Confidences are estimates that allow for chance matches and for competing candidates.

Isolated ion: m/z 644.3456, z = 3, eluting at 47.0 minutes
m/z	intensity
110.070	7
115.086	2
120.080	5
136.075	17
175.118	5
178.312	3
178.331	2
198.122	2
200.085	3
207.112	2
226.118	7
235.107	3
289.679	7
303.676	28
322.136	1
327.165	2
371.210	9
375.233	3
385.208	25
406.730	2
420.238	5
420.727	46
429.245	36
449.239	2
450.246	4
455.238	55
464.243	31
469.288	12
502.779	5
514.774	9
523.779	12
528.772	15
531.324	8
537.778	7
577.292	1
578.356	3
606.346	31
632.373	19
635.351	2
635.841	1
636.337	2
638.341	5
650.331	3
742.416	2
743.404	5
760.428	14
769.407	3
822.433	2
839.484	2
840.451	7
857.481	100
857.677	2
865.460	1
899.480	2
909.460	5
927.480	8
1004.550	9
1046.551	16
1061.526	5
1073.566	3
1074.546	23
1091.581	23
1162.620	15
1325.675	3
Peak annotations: 110.070: immonium H, 120.080: immonium F, 136.075: immonium Y, 175.118: y(1), 198.122: int PQ-CO, 207.112: int YA-CO, 226.118: int PQ, 235.107: int YA, 303.676: b(5)²⁺, 322.136: int YAS, 327.165: int PQT, 375.233: y(3), 385.208: b(6)²⁺, 420.238: y(8)-H2O²⁺, 420.727: b(7)²⁺, 429.245: y(8)²⁺, 450.246: int QIAH, 455.238: b(8)-H2O²⁺, 464.243: b(8)²⁺, 469.288: b(4), 502.779: y(9)²⁺, 528.772: b(9)-H2O²⁺, 531.324: y(5), 537.778: b(9)²⁺, 577.292: b(10)-H2O²⁺, 606.346: b(5), 632.373: y(6), 638.341: p-H2O³⁺, 650.331: b(11)²⁺, 742.416: y(7)-H2O, 743.404: y(7)-NH3, 760.428: y(7), 769.407: b(6), 840.451: b(7), 857.481: y(8), 899.480: a(8), 909.460: b(8)-H2O, 927.480: b(8), 1004.550: y(9), 1046.551: a(9), 1073.566: y(10)-H2O, 1074.546: b(9), 1091.581: y(10), 1162.620: y(11), 1325.675: y(12)
Top hit: RQIAHYASFPQTGVSLR
How sure: confident, 99%
Not ruled out: none close
Modifications: none
Elemental formula: C86H135N27O24
Calculated monoisotopic mass: 1930.0173 Da
Error: -1.2 ppm
Explained intensity: 90%
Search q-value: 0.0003

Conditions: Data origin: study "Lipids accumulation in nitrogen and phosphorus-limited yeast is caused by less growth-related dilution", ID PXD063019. Species listed for the study: Yarrowia lipolytica and Rhodotorula toruloides. The sample: strain: IFO0880; material: cells; method: label-free data-dependent acquisition, Orbitrap Fusion Lumos. Protease: trypsin. Ions fragmented via HCD.